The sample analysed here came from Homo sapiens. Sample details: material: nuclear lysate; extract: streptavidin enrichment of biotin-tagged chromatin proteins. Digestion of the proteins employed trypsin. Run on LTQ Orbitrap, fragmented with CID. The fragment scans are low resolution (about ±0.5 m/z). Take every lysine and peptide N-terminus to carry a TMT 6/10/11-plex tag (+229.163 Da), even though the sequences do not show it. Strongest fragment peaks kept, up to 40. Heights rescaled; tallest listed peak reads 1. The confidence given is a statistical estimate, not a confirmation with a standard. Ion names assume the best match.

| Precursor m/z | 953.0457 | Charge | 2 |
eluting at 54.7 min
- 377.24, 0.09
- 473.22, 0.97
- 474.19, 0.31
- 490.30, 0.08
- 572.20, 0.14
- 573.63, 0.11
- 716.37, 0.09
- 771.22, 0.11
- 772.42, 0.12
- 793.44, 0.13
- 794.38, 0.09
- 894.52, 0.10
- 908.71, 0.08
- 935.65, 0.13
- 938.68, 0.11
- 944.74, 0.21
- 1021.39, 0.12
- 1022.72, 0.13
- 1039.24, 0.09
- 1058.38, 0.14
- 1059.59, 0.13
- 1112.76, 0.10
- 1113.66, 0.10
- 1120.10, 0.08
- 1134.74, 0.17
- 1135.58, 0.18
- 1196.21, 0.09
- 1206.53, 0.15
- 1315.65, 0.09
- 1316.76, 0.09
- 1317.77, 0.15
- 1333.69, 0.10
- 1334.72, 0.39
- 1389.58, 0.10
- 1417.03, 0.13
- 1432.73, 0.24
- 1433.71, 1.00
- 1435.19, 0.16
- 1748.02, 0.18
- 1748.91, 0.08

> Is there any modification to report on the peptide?
No.

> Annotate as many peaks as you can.
- y2, 473.22
- y2 M+1, 474.19
- b11, 1432.73
- b8, 1134.74
- y3, 572.20
- b5, 793.44
- b7, 1021.39
- y5, 771.22
- b10, 1333.69
- y8, 1112.76
- b1, 377.24
- b10-H2O, 1315.65
- b10-H2O M+1, 1316.76
- b2, 490.30

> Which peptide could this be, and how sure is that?
  FLTSDNNIAQVPK (prob. 0.99)

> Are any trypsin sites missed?
No site was missed.